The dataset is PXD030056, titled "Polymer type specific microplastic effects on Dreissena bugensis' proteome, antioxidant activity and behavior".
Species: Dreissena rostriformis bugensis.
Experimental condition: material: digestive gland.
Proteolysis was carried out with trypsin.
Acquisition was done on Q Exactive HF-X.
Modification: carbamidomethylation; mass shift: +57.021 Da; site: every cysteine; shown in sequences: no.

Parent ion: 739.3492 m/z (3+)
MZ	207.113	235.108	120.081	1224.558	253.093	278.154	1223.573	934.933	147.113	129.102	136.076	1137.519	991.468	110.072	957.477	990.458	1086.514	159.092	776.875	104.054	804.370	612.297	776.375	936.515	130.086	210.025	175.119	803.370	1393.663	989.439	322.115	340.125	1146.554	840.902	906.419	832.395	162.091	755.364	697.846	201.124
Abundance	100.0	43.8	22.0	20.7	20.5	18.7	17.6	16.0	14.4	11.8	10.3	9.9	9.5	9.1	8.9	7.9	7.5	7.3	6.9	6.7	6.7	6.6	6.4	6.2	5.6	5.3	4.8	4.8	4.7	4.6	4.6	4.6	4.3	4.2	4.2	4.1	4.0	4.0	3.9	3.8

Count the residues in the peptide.
20 residues long.

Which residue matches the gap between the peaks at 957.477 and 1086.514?
Gap 129.037: glutamate (E), residue mass 129.043.

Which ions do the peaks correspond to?
147.113 -> y1; 278.154 -> y2; 755.364 -> y6; 957.477 -> y8; 1086.514 -> y9; 1223.573 -> y10; 612.297 -> y10^2+; 1393.663 -> y12; 776.375 -> y14^2+; 840.902 -> y15^2+; 906.419 -> y16^2+; 934.933 -> y17^2+; 991.468 -> y18^2+; 235.108 -> b2; 129.102 -> y1-H2O; 130.086 -> y1-NH3; 832.395 -> y15-NH3^2+; 207.113 -> a2; 201.124 -> int. SI; 104.054 -> immonium M; 110.072 -> immonium H; 120.081 -> immonium F; 136.076 -> immonium Y; 776.875 -> y14^2+ 13C

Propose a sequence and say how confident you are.
  SFLGMESAGIHETTYNSIMK, probability 99%

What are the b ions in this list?
b2.

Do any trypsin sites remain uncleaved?
No, none.

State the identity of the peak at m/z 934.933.
m/z 934.933 = y17^2+; the last 17 residues (GMESAGIHETTYNSIMK), charge 2+.

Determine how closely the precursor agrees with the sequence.
Using the theoretical m/z of 739.3503, one obtains an error of -1.4 ppm.